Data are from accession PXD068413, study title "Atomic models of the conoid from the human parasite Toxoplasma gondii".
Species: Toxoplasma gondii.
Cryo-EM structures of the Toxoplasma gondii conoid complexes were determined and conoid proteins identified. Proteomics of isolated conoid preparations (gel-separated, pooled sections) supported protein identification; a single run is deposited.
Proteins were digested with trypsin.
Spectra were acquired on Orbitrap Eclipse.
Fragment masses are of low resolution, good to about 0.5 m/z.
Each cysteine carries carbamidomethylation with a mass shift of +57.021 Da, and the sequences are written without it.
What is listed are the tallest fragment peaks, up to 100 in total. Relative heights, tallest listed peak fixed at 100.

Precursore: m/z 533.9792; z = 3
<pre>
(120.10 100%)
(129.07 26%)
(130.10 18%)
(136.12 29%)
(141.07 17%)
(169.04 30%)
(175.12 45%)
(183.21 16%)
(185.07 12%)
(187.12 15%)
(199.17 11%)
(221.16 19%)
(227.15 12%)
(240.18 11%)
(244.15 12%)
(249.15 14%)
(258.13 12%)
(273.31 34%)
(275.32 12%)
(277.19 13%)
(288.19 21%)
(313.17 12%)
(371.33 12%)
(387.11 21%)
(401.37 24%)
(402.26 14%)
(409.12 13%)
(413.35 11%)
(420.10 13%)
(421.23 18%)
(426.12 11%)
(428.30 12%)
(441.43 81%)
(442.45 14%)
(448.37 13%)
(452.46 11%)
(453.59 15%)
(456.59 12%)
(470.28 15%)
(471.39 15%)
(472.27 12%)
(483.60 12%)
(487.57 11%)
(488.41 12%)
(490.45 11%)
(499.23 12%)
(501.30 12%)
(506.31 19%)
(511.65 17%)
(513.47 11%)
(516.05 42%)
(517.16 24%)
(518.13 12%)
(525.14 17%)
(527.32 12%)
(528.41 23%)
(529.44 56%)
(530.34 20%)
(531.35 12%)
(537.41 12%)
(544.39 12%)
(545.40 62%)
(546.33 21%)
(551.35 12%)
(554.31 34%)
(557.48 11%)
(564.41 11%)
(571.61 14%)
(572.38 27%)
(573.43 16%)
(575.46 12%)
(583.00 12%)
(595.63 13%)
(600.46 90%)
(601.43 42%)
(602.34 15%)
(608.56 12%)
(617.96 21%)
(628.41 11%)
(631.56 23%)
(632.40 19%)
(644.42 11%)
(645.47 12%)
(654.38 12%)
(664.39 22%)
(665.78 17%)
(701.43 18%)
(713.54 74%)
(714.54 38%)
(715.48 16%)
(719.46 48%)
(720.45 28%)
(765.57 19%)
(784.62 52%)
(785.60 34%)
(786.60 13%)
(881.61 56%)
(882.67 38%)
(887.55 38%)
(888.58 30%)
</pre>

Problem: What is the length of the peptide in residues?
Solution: The peptide has 15 residues.

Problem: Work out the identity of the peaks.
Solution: y1+ (175.12), y2+ (288.19), y3+ (401.37), y4+ (529.44), y5+ (600.46), y6+ (713.54), y7+ (784.62), y8+ (881.61), y8++ (441.43), b2+ (244.15), b5+ (471.39), b6+ (572.38), b7+ (719.46), b9+ (887.55), F immonium (120.10), y4+ M+1 (530.34), y5+ M+1 (601.43), y6+ M+1 (714.54), b7+ M+1 (720.45), y7+ M+1 (785.60), y8+ M+1 (882.67)

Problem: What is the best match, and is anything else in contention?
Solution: DKAGVTFPALAQLLR - secure, 99%

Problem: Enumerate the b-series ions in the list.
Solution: b2, b5, b6, b7 and b9.

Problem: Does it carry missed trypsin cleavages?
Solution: The chain stayed uncut after K2, which makes 1.